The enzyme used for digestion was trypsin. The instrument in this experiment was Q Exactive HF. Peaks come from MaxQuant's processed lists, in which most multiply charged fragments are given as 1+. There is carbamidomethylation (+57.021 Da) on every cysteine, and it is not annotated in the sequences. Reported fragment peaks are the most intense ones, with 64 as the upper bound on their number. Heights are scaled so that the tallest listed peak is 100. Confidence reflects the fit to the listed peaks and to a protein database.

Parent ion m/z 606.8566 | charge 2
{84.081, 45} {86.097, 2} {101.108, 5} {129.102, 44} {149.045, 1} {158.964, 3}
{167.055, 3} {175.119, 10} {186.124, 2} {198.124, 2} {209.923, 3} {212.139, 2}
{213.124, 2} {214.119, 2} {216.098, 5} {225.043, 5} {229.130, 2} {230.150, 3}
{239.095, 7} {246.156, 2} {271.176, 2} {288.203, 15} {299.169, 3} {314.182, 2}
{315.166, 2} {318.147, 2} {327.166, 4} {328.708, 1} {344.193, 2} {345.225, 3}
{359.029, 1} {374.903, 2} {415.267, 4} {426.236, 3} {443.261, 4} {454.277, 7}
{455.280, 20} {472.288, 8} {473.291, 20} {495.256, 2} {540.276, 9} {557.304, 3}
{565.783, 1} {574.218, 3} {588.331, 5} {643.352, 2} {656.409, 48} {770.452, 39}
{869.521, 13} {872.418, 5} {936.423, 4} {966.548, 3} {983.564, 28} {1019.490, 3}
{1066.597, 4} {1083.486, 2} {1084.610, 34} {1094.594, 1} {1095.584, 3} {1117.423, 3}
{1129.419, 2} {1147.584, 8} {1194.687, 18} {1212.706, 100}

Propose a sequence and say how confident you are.
KTNVNPTIVAR, probability 99%

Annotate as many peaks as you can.
y1 +R at 175.119 | y2 +A at 246.156 | y3 +V at 345.225 | y6 +PTI at 656.409 | y6++ at 328.708 | y7 +N at 770.452 | y8 +V at 869.521 | y9 +N at 983.564 | y10 +T at 1084.610 | b2 +KT at 230.150 | b3 +N at 344.193 | b4 +V at 443.261 | b5 +N at 557.304 | y2-NH3 at 229.130 | y5-H2O++ at 271.176 | y10-H2O at 1066.597 | b2-H2O at 212.139 | b2-NH3 at 213.124 | b3-NH3 at 327.166 | b4-NH3 at 426.236 | b5-NH3 at 540.276 | a1 at 101.108 | a4 at 415.267 | prec at 1212.706 | internal TNV at 315.166 | imm. K-NH3 at 84.081 | imm. L/I at 86.097

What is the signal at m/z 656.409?
It is y6 at m/z 656.409: the last 6 residues (PTIVAR), charge 1+.